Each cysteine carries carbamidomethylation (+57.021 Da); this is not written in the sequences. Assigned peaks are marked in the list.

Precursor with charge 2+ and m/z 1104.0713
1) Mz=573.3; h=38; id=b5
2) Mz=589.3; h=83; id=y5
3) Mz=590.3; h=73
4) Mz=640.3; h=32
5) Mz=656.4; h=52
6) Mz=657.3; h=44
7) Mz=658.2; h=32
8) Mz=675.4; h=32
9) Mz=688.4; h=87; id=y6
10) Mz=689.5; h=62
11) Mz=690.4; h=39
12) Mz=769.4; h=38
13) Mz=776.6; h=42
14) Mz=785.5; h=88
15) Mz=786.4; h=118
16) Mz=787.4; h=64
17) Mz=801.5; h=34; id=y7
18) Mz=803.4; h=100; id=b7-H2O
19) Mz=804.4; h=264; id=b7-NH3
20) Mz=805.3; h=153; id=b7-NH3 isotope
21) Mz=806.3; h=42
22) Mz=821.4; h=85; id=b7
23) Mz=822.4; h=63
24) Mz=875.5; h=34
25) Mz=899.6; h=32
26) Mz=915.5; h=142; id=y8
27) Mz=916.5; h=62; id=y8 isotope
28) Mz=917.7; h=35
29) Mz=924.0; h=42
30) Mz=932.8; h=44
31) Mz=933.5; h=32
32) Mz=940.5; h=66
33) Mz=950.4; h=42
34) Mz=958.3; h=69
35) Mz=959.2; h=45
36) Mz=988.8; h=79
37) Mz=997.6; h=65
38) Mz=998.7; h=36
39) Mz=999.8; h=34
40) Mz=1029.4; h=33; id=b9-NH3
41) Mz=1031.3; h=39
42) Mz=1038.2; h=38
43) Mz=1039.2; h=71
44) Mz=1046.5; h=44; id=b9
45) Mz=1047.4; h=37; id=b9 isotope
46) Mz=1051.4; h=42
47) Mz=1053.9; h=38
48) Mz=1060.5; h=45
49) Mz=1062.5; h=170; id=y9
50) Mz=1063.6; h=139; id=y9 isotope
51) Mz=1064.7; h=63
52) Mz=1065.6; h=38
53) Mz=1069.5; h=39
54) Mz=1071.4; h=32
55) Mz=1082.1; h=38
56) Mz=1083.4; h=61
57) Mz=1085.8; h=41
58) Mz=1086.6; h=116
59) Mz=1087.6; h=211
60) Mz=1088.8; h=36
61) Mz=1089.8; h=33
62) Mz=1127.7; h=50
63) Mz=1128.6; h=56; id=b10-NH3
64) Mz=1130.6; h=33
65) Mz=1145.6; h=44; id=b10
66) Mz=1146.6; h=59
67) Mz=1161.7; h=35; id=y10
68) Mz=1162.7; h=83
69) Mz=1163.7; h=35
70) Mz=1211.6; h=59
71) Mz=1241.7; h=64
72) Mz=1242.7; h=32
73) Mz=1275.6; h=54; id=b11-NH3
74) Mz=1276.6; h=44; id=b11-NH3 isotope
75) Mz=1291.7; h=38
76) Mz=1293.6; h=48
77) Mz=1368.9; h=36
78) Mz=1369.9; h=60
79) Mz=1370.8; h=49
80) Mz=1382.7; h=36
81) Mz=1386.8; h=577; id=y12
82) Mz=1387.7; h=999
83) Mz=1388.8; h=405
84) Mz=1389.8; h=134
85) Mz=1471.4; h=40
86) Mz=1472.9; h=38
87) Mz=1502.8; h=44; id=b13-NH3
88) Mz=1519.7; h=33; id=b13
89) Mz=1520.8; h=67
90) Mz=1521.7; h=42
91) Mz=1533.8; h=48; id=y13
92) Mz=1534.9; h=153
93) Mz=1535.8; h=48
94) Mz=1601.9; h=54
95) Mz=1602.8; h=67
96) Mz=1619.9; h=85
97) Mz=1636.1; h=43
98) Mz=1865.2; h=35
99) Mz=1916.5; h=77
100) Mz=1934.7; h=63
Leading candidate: TLEDNTFPQVFNIVNTVKQ
Match confidence: secure
Could also be: none in contention
Mods: none | Precursor error: +0.5 ppm | Explained intensity: 31% | Bonds covered: 9 of 18 | Neutral mass: 2206.128 Da | Peptide ends: one end was not made by the enzyme | Order taken from the database: T1-N5, P8-Q9, N15-Q19

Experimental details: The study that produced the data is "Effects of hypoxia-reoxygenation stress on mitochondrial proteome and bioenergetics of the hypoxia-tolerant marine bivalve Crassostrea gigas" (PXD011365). This sample is of Magallana gigas origin. The sample: material: gill mitochondria; extract: phosphoprotein-enriched mitochondrial proteins. Digestion of the proteins employed trypsin. Fragment masses are of low resolution, good to about 0.5 m/z.